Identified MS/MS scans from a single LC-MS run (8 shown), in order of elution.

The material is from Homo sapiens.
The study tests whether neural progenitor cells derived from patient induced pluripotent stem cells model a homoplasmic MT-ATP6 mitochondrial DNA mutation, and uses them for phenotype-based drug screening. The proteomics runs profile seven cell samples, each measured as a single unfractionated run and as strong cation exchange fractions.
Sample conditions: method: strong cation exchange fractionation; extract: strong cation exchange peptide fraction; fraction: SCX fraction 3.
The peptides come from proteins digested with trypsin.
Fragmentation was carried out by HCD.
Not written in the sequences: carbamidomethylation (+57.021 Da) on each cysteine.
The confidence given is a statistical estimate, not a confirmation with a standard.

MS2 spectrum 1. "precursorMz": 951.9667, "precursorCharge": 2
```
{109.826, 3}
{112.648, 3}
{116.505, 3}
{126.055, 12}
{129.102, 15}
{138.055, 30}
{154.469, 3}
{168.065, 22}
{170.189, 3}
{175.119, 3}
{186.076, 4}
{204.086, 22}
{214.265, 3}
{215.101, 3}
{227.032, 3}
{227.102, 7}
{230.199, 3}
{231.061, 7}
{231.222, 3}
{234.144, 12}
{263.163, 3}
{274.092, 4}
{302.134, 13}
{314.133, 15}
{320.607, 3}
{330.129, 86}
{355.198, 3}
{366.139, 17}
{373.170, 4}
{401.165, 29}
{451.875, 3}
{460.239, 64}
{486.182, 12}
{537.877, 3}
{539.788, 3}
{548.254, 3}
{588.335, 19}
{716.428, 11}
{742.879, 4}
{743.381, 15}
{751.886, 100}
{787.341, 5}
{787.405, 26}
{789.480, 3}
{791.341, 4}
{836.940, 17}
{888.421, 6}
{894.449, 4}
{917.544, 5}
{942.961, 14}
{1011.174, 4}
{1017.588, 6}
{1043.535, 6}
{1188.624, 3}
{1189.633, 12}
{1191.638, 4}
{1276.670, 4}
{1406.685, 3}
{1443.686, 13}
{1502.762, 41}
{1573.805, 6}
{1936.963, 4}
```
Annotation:
y2+	234.144
y4+	460.239
y5+	588.335
y6+	716.428
y9+	1017.588
y11+	1189.633
y12+	1276.670
y14+	1502.762
y14++	751.886
y15+	1573.805
y15++	787.405
y16++	836.940
y17++	894.449
b2+	231.061
b3+	330.129
b4+	401.165
b14+	1443.686
y1-H2O+	129.102
y14-H2O++	742.879
a3+	302.134
a4+	373.170
precursor-H2O++	942.961
DV internal	215.101
PE internal	227.102
PES internal	314.133
KPE internal	355.198
PESGD internal	486.182
Likeliest peptide: DDVAPESGDTTVKKPESK
Chance of being right: 99%
Monoisotopic mass: 1901.9218 Da
Measured neutral mass: 1901.919 Da

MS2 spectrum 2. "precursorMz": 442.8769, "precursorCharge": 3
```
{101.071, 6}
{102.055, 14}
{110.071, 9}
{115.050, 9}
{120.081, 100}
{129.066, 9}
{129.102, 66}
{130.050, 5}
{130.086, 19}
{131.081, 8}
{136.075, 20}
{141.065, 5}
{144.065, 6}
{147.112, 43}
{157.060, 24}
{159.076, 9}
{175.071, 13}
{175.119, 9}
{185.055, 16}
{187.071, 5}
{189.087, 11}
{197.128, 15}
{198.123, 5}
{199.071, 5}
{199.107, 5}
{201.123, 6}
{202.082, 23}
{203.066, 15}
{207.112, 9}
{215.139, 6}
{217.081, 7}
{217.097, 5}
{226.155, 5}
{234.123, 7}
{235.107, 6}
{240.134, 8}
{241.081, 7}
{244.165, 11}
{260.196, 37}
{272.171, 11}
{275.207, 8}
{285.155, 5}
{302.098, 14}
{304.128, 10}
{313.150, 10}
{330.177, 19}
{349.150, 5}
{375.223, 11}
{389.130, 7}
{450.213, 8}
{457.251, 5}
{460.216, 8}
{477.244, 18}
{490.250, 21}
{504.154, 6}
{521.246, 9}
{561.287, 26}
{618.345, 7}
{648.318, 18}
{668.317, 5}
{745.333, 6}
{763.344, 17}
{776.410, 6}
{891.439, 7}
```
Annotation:
y1+	147.112
y2+	260.196
y3+	375.223
y4+	490.250
y5+	561.287
y6+	648.318
y7+	763.344
b3+	330.177
b4+	477.244
y1-H2O+	129.102
y1-NH3+	130.086
y7-H2O+	745.333
b2-H2O+	198.123
b2-NH3+	199.107
b3-NH3+	313.150
b4-NH3+	460.216
SA-CO internal	131.081
SA-H2O internal	141.065
SA internal	159.076
SN(+0.98)-CO internal	175.071
SN(+0.98)-H2O internal	185.055
AD internal	187.071
SN internal	202.082
SN(+0.98) internal	203.066
FS-CO internal	207.112
FS-H2O internal	217.097
FS internal	235.107
ADD internal	302.098
SNF internal	349.150
N(+0.98)SAD internal	389.130
imm. F	120.081
Likeliest peptide: KSNFSN(+0.98)SADDIK
Chance of being right: 99%
Monoisotopic mass: 1325.6099 Da
Measured neutral mass: 1325.609 Da

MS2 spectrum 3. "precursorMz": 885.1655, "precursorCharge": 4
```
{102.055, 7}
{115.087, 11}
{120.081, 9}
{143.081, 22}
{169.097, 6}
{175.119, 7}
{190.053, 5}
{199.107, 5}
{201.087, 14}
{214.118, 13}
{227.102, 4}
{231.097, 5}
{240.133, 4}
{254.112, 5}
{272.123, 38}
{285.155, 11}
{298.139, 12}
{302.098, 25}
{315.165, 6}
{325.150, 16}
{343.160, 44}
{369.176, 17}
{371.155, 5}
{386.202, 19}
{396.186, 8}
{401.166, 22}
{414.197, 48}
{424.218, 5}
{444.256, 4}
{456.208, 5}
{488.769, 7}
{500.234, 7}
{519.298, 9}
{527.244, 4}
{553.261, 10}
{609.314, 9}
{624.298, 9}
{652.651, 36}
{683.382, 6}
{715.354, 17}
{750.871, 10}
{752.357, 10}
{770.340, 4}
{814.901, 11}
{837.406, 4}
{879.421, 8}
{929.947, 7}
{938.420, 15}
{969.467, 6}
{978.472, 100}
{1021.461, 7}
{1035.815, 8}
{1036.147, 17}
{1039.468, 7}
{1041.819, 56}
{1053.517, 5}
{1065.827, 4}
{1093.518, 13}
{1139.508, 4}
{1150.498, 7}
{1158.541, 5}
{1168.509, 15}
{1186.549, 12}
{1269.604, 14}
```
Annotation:
y1+	175.119
y4+	519.298
y11++	609.314
y13++	715.354
y14++	750.871
y15++	814.901
y16++	879.421
y17++	929.947
y18++	978.472
y18+++	652.651
y20++	1093.518
y22++	1186.549
y29+++	1041.819
b2+	143.081
b3+	272.123
b4+	343.160
b5+	414.197
b9+	837.406
y18-H2O++	969.467
b3-H2O+	254.112
b4-H2O+	325.150
b5-H2O+	396.186
a2+	115.087
a4+	315.165
a5+	386.202
AP internal	169.097
PT internal	199.107
AE internal	201.087
EP internal	227.102
ET internal	231.097
AAP internal	240.133
EAAP internal	369.176
PPTQ internal	424.218
PTQE internal	456.208
PTQEA internal	527.244
PPTQE internal	553.261
PPTQEA internal	624.298
imm. E	102.055
Likeliest peptide: AAEAAPPTQEAQGETEPTEQAPDALEQAADTSRR picked at isotope +1
Chance of being right: 90%
Monoisotopic mass: 3535.6299 Da
Measured neutral mass: 3536.633 Da (M+1 peak)

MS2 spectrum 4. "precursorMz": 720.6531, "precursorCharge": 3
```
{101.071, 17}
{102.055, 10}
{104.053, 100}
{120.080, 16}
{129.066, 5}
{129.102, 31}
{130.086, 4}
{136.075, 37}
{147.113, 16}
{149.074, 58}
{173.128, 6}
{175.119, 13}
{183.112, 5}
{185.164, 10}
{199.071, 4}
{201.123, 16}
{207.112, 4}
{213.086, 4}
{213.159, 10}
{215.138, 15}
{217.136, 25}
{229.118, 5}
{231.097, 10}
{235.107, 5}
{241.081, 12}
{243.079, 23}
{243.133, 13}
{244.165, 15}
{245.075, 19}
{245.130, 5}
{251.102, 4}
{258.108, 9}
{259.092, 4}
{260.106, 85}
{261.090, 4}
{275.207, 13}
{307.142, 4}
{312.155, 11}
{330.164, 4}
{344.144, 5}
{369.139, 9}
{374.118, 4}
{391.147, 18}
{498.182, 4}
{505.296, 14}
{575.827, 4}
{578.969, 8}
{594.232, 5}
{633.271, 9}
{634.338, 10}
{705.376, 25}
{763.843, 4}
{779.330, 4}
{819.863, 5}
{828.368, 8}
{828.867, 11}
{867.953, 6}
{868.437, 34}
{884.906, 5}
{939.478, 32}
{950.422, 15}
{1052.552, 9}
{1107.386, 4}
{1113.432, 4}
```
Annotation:
y1+	147.113
y2+	275.207
y4+	505.296
y5+	634.338
y6+	705.376
y7+	868.437
y8+	939.478
y9+	1052.552
y13++	763.843
y14++	828.368
y15++	884.906
y16++	950.422
b2+	260.106
b3+	391.147
b5+	633.271
b9+	1107.386
y1-H2O+	129.102
y1-NH3+	130.086
b2-NH3+	243.079
b3-NH3+	374.118
DL-CO internal	201.123
AY-CO internal	207.112
ET-H2O internal	213.086
LE-CO internal	215.138
ML-CO internal	217.136
DL internal	229.118
ET internal	231.097
AY internal	235.107
LE internal	243.133
ED internal	245.075
ML internal	245.130
DDL internal	344.144
imm. Q	101.071
imm. E	102.055
imm. M	104.053
imm. Y	136.075
y14++ isotope	828.867
Likeliest peptide: MQMLEDEDDLAYAETEKK picked at isotope +1
Chance of being right: 90%
Monoisotopic mass: 2157.9446 Da
Measured neutral mass: 2158.937 Da (M+1 peak)

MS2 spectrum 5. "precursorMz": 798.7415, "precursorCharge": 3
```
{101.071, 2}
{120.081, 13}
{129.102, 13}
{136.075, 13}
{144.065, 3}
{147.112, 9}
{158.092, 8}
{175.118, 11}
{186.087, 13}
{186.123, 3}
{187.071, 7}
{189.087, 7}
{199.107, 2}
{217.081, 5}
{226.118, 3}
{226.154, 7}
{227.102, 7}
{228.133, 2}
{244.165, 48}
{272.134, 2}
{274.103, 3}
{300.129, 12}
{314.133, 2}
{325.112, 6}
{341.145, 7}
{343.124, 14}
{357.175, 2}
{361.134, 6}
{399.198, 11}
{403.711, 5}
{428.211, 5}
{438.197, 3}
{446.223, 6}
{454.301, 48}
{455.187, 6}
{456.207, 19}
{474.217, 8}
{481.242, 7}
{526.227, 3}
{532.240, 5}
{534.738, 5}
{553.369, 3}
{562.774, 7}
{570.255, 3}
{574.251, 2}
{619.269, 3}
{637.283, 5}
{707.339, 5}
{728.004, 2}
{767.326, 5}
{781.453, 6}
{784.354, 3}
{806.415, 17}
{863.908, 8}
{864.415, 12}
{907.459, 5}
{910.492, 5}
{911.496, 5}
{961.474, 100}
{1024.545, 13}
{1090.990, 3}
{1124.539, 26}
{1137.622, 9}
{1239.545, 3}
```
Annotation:
y1+	147.112
y2+	244.165
y4+	454.301
y5+	553.369
y7+	781.453
y8+	910.492
y9+	1024.545
y10+	1137.622
b2+	186.087
b3+	300.129
b4+	399.198
b8+	784.354
y1-H2O+	129.102
y2-H2O+	226.154
b8-NH3+	767.326
b13-NH3+	1239.545
a2+	158.092
a3+	272.134
LNE internal	357.175
imm. Q	101.071
y8+ isotope	911.496
Likeliest peptide: NANVQDAATNSAVLNENNVPLPK picked at isotope +1
Chance of being right: 90%
Monoisotopic mass: 2392.1983 Da
Measured neutral mass: 2393.203 Da (M+1 peak)

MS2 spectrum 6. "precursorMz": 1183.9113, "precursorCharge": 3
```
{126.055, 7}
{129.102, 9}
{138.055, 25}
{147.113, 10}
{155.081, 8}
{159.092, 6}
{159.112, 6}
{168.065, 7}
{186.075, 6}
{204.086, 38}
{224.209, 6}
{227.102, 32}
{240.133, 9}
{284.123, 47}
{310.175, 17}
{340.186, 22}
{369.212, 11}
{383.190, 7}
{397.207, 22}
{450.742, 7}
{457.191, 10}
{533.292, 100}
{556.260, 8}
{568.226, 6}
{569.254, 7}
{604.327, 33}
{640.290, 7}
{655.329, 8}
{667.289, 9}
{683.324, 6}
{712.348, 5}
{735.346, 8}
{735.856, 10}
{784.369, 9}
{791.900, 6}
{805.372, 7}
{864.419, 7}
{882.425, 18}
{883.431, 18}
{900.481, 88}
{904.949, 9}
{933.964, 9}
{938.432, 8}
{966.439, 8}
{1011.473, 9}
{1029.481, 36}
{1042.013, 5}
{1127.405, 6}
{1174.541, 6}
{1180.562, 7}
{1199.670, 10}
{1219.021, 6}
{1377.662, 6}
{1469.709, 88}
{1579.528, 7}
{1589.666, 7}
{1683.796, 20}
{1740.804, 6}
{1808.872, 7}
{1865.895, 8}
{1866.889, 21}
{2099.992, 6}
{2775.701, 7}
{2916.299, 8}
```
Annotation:
y1+	147.113
y5+	533.292
y6+	604.327
y9+	900.481
y9++	450.742
y14+	1469.709
y14++	735.346
y15++	791.900
y17+	1808.872
y17++	904.949
y18+	1865.895
b9+	1029.481
b15+	1683.796
b16+	1740.804
y1-H2O+	129.102
y3-H2O++	159.092
b2-H2O+	240.133
b8-H2O+	882.425
b9-H2O+	1011.473
b14-NH3++	784.369
GP internal	155.081
EP internal	227.102
GPE internal	284.123
PEL internal	340.186
VGPE internal	383.190
GPEL internal	397.207
EPET internal	457.191
PETEV internal	556.260
PETEVV internal	655.329
PELPDD internal	667.289
b8-H2O+ isotope	883.431
y18+ isotope	1866.889
Likeliest peptide: EKQQDATVEPETEVVGPELPDDLEPQAAPTSTK picked at isotope +1
Chance of being right: 90%
Monoisotopic mass: 3547.7053 Da
Measured neutral mass: 3548.712 Da (M+1 peak)

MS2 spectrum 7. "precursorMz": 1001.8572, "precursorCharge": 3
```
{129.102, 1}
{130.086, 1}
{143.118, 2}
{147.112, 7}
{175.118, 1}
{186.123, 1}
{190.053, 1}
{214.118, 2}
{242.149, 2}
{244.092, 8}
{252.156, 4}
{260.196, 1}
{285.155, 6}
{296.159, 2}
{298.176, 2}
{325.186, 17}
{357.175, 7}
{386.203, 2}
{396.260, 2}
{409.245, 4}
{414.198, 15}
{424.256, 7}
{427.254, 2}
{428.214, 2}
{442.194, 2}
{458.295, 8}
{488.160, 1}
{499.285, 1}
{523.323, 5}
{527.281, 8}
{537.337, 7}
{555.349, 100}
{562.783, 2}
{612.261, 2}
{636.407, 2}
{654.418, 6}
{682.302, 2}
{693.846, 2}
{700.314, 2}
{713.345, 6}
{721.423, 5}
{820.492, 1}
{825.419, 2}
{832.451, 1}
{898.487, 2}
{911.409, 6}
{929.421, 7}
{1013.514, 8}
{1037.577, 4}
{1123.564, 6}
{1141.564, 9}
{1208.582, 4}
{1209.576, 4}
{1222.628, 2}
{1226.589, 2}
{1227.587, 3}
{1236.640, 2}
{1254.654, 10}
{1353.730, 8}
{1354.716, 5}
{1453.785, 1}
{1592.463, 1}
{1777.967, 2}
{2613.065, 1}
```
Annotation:
y1+	147.112
y2+	260.196
y4+	458.295
y5+	555.349
y6+	654.418
y8+	898.487
y9+	1013.514
y10+	1141.564
y11+	1254.654
y12+	1353.730
y19++	1037.577
b3+	285.155
b4+	414.198
b5+	527.281
b7+	713.345
b9+	929.421
b12+	1226.589
y1-H2O+	129.102
y1-NH3+	130.086
y5-H2O+	537.337
y6-H2O+	636.407
y10-H2O+	1123.564
y11-H2O+	1236.640
b9-H2O+	911.409
b12-H2O+	1208.582
a2+	143.118
a4+	386.203
a5+	499.285
VN-CO internal	186.123
VN internal	214.118
IQ internal	242.149
NE internal	244.092
PPT internal	296.159
PSL internal	298.176
PLN internal	325.186
NEI internal	357.175
PPTI internal	409.245
PLNV internal	424.256
QDDE internal	488.160
PLNVV internal	523.323
b12-H2O+ isotope	1209.576
b12+ isotope	1227.587
Likeliest peptide: AVNEIGESEPSLPLNVVIQDDEVPPTIK picked at isotope +1
Chance of being right: 90%
Monoisotopic mass: 3001.5496 Da
Measured neutral mass: 3002.550 Da (M+1 peak)

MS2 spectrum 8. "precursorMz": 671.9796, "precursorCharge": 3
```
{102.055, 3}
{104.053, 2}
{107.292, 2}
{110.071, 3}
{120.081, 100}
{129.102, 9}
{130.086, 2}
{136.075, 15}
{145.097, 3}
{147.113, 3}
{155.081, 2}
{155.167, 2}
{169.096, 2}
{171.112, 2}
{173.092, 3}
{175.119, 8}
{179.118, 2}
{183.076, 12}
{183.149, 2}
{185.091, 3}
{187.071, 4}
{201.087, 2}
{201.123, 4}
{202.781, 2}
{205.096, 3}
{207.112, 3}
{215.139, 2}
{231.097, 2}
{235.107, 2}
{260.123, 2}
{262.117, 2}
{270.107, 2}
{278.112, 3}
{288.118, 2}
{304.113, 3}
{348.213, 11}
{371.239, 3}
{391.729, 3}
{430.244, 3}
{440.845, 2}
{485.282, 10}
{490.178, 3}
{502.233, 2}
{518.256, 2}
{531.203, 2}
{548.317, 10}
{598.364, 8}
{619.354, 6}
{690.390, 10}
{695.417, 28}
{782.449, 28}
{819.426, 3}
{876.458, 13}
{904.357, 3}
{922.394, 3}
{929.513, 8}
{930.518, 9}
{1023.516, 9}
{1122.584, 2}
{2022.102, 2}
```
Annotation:
y1+	175.119
y4+	548.317
y5+	619.354
y6+	690.390
y7+	819.426
y8+	876.458
y9+	1023.516
y10+	1122.584
b2+	201.087
b3+	288.118
b5+	490.178
b2-H2O+	183.076
b3-H2O+	270.107
a1+	102.055
a2+	173.092
a3+	260.123
AP internal	169.096
AV internal	171.112
DA internal	187.071
FG internal	205.096
imm. M	104.053
imm. F	120.081
imm. Y	136.075
Likeliest peptide: (+42.01)-SASSDAEMAVFGEAAPYLR
Chance of being right: 99%
Monoisotopic mass: 2012.9150 Da
Measured neutral mass: 2012.917 Da